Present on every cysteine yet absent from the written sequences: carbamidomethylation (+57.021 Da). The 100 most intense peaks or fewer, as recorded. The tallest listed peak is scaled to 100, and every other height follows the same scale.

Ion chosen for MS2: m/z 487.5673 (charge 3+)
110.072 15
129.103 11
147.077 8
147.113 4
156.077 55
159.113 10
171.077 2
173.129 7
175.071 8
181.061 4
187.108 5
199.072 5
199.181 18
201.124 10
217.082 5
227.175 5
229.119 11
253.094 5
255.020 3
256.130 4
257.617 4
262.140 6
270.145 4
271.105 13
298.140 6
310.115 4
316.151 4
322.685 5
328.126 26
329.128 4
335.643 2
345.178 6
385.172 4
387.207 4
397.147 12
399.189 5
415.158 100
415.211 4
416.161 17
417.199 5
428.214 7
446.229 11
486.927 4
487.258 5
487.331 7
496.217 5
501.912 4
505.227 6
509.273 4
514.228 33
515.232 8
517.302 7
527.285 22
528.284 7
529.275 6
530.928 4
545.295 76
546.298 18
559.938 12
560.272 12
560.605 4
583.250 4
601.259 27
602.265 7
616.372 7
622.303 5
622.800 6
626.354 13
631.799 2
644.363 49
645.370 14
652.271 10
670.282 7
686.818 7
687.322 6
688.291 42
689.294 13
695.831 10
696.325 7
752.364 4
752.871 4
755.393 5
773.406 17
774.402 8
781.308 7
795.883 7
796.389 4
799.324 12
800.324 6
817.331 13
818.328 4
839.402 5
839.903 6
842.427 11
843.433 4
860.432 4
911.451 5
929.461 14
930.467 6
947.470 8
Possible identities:
1. KTDTVVESSVSGDH, 99%
Mods: none | Elemental formula: C59H97N17O26 | Monoisotopic mass: 1459.6791 Da | Protein match: Rho guanine nucleotide exchange factor 38 (ARHGEF38, Q9NXL2) | Position in protein: 33-46 | Taxon: Homo sapiens | Measured neutral mass: 1459.680 Da
Peaks accounted for: y1 (156.077); y2 (271.105); y3 (328.126); y4 (415.158); y5 (514.228); y5 2+ (257.617); y6 (601.259); y7 (688.291); y8 (817.331); b3 (345.178); b4 (446.229); b5 (545.295); b6 (644.363); b6 2+ (322.685); b7 (773.406); b7 2+ (387.207); b8 (860.432); b9 (947.470); y2-H2O (253.094); y3-H2O (310.115); y4-H2O (397.147); y5-H2O (496.217); y6-H2O (583.250); y7-H2O (670.282); y7-H2O 2+ (335.643); y8-H2O (799.324); b4-H2O (428.214); b5-H2O (527.285); b6-H2O (626.354); b7-H2O (755.393); b8-H2O (842.427); b9-H2O (929.461); a5 (517.302); a6 (616.372); internal SS-CO (147.077); internal SV-CO (159.113); internal TV-CO (173.129); internal SS (175.071); internal SV (187.108); internal TD-H2O (199.072); internal TV (201.124); internal TD (217.082); internal VE (229.119); internal DTV-H2O (298.140); internal DTV (316.151); internal TDTV (417.199); Imm-H (110.072); y3 isotope (329.128); y4 isotope (416.161); y5 isotope (515.232); b5-H2O isotope (528.284); b5 isotope (546.298); y6 isotope (602.265); b6 isotope (645.370); y7 isotope (689.294); b7 isotope (774.402); y8-H2O isotope (800.324); y8 isotope (818.328); b8-H2O isotope (843.433); b9-H2O isotope (930.467)

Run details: The biological source of the sample is Homo sapiens. Peptides were fragmented with HCD.